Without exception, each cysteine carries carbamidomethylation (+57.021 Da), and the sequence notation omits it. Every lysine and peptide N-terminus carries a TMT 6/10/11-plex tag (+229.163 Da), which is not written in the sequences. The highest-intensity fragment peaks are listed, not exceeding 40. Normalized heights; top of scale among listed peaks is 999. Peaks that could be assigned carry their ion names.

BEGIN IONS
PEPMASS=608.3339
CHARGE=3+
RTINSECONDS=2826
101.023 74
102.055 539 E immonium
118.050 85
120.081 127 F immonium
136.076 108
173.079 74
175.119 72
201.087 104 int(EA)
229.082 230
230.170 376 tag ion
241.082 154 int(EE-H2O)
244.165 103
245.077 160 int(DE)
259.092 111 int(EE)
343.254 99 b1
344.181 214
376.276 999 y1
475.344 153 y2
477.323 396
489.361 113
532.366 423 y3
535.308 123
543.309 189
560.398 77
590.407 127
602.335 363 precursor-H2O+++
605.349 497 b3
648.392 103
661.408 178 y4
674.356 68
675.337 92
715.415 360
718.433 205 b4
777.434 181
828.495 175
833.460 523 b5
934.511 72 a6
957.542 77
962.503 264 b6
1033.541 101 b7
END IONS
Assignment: IFDIDEAEEGVK (99%)
Share of listed intensity explained: 64%; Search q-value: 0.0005; Residues the ladder does not order: F2-D3

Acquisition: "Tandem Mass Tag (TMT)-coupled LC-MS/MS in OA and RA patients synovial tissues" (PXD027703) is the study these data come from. Organism: Homo sapiens. Synovial tissue lysed in SDT buffer (SDS, Tris, DTT), trypsin digestion, TMT labelling, high pH reversed-phase fractionation into fractions, LC-MS/MS on Q Exactive. Experimental condition: run type: fraction series; material: synovial tissue; mixed groups: rheumatoid arthritis pools and osteoarthritis pools; extract: high pH reversed-phase peptide fraction. The proteins underwent trypsin digestion. These are HCD spectra acquired on Q Exactive.